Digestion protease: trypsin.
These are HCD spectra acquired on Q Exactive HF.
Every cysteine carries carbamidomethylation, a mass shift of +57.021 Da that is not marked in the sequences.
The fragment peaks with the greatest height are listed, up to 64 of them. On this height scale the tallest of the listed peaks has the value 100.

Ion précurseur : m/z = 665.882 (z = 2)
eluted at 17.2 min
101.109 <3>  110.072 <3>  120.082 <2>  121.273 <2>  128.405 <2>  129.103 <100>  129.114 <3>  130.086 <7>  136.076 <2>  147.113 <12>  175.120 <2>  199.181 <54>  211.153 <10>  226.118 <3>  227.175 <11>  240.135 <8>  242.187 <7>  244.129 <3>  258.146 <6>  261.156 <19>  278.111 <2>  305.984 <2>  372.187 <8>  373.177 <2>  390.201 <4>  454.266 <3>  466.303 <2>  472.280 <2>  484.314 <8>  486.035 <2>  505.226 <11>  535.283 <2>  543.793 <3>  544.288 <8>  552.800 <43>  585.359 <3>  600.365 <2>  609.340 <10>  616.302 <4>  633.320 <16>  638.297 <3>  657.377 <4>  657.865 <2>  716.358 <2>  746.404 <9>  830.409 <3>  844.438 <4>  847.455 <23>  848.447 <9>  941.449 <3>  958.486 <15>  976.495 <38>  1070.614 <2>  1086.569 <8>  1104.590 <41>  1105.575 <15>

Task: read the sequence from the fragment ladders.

Precursor m/z = 665.882, charge = 2+, neutral mass = 1329.749 Da.

Take water plus a proton (19.018) as the start and read the y series from the C-terminus:
y1 147.113: +128.095 = K
y2 261.156: +114.043 = N
y3 390.201: +129.045 = E
y4 505.226: +115.025 = D
y5 633.320: +128.094 = K
y6 746.404: +113.084 = L/I
y7 847.455: +101.051 = T
y8 976.495: +129.040 = E
y9 1104.590: +128.095 = K
Last y ion to whole peptide (MH+): 226.17 = a mass that would fit L/I + L/I

b-ion ladder, read starting at the N-terminus, from a single proton (1.007):
b2 227.175: +226.168 = a mass that would fit L/I + L/I
b4 484.314: +257.139 = a gap that may be E + K, or R + T (this step gives no order)
b5 585.359: +101.045 = T
b? 1070.614: +485.255 = a gap, not read here
MH+ less water exceeds the last b ion by 242.13, corresponding to a gap that may be E + L/I, or K + N (this step gives no order)

Reading, N- to C-terminus: {226.168}KETLKDENK (unresolved stretches are given as masses). Leu and Ile weigh the same, so both are written L.

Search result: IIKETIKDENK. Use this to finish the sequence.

II accounts for the 226.168 gap (calc. 226.168).
The peptide's calculated mass is 1329.750 Da.

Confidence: confident
Interpreted peaks: y1 +K at 147.113 | y2 +N at 261.156 | y3 +E at 390.201 | y4 +D at 505.226 | y5 +K at 633.320 | y6 +I at 746.404 | y7 +T at 847.455 | y8 +E at 976.495 | y9 +K at 1104.590 | y9 2+ at 552.800 | y10 2+ +I at 609.340 | b2 +II at 227.175 | b4 +KE at 484.314 | b5 +T at 585.359 | b9 at 1070.614 | y1-H2O at 129.103 | y1-NH3 at 130.086 | y2-NH3 at 244.129 | y3-H2O at 372.187 | y3-NH3 at 373.177 | y5-NH3 at 616.302 | y8-H2O at 958.486 | y9-H2O at 1086.569 | y9-H2O 2+ at 543.793 | y9-NH3 2+ at 544.288 | b4-H2O at 466.303 | a2 at 199.181 | parent-NH3 2+ at 657.377 | int KE-H2O at 240.135 | int IK at 242.187 | int KE at 258.146 | int IKET at 472.280 | K immonium at 101.109